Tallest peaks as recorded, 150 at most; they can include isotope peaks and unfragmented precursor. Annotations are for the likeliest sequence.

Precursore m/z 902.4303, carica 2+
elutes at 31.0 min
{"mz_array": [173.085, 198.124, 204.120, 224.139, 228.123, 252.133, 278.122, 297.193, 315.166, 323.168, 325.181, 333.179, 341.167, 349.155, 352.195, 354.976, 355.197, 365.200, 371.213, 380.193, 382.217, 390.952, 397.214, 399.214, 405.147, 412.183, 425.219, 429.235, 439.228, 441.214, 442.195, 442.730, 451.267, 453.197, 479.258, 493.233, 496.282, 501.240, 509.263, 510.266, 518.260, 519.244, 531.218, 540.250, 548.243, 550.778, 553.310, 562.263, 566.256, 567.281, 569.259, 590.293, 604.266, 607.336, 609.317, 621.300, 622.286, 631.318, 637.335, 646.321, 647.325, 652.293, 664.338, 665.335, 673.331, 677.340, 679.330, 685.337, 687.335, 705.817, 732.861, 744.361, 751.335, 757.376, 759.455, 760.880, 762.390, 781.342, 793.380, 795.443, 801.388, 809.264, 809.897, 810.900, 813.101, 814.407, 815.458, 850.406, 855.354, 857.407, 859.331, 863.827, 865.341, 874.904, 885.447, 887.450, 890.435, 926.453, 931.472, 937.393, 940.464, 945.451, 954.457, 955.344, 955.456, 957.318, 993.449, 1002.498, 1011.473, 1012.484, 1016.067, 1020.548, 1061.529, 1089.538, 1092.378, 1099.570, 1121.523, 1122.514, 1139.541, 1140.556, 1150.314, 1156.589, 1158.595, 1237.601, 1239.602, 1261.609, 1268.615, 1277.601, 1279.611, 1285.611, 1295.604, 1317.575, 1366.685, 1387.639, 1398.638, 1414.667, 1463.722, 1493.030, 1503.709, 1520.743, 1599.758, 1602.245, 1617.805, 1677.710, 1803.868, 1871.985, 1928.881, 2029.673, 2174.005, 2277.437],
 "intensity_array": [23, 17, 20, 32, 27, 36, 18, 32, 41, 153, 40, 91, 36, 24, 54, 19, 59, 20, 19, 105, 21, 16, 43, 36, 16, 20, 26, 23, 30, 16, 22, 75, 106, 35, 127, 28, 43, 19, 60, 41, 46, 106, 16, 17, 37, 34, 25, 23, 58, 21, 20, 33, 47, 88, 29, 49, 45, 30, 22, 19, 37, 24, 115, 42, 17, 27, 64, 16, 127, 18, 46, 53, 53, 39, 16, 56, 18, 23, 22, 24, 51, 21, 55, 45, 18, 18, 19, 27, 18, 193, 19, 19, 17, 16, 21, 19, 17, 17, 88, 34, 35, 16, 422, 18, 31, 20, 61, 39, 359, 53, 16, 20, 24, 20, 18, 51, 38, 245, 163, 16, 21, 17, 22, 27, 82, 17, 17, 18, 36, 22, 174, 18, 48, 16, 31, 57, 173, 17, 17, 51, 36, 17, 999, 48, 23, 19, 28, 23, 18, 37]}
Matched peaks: 315.166 is y3-18; 333.179 is y3; 380.193 is int. PGPAG; 501.240 is y5-18; 519.244 is y5; 548.243 is b7-18; 566.256 is b7; 590.293 is y6; 647.325 is b8-18; 687.335 is y7; 744.361 is y8; 760.880 is y17^2+; 793.380 is b9; 850.406 is b10; 857.407 is y9; 954.457 is y10; 955.456 is y10 isotope; 993.449 is y11-18; 1011.473 is y11; 1012.484 is y11 isotope; 1121.523 is y12-18; 1122.514 is y12-17; 1139.541 is y12; 1268.615 is b15-17; 1277.601 is y14-18; 1285.611 is b15; 1295.604 is y14; 1366.685 is y15; 1463.722 is y16; 1503.709 is y17-17; 1520.743 is y17; 1599.758 is y18-18; 1617.805 is y18; 1803.868 is precursor
Best match: GEPGPAGVQGPP[Oxidation]GPAGEEGK, probability 90%
Error: +1.4 ppm
Intensity explained: 51%
Cleavages seen: 15 of 19
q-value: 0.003
Species: Rattus norvegicus
Precursor neutral mass: 1802.846 Da
Order not fixed by the main ion series: G1-E2, G16-E17, E18-K20

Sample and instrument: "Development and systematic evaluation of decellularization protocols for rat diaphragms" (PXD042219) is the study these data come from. The origin of the sample is Rattus norvegicus. Digest: trypsin. Instrument | impact II.